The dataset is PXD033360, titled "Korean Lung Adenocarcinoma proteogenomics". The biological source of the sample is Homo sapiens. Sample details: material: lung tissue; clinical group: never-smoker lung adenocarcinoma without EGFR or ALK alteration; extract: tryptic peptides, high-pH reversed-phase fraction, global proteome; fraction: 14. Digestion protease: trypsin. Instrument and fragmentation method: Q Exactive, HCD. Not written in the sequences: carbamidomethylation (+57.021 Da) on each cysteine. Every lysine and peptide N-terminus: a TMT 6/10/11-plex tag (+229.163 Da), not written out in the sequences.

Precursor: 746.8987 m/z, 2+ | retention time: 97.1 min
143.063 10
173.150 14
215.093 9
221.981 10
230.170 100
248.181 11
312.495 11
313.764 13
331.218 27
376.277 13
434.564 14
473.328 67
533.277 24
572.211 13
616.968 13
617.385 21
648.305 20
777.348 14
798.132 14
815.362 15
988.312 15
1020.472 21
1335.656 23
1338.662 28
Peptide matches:
1. TSDDEVGSPK (prob. 99%)
PTMs: only the fixed ones
Precursor error: +0.4 ppm
Share of listed intensity explained: 59%
Source protein: Aftiphilin (AFTPH, Q6ULP2)
Location: 375-384
Order not fixed by the main ion series: S2-D3, G7-S8
Peak labels:
230.170 → whole tag
331.218 → b1+
376.277 → y1+
473.328 → y2+
533.277 → b3+
617.385 → y4+
648.305 → b4+
777.348 → b5+
1020.472 → b8+